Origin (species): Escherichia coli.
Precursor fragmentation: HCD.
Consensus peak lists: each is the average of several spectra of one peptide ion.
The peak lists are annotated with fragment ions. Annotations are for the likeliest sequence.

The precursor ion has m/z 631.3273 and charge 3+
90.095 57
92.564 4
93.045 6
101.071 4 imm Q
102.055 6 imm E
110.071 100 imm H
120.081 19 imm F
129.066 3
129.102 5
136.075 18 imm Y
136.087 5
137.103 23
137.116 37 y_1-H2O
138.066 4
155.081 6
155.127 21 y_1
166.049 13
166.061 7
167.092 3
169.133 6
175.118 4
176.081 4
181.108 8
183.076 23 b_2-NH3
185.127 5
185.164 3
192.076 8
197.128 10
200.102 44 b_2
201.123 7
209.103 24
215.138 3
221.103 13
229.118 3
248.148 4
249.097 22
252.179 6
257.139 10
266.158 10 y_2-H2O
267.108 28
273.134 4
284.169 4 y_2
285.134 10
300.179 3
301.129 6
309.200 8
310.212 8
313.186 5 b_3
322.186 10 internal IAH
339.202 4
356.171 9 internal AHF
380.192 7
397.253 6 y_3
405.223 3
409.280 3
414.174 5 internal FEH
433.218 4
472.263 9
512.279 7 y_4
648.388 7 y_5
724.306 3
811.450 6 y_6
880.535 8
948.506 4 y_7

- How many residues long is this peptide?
  15 residues long.

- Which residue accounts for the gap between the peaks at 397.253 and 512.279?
  The match is aspartate (D): gap 115.026, residue mass 115.027.

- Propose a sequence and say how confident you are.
  1. AQIAHFFEHYK[+8.0142]DLEK[+8.0142]	0.99

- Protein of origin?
  Inorganic pyrophosphatase (ppa, P0A7A9), residues 133 to 147.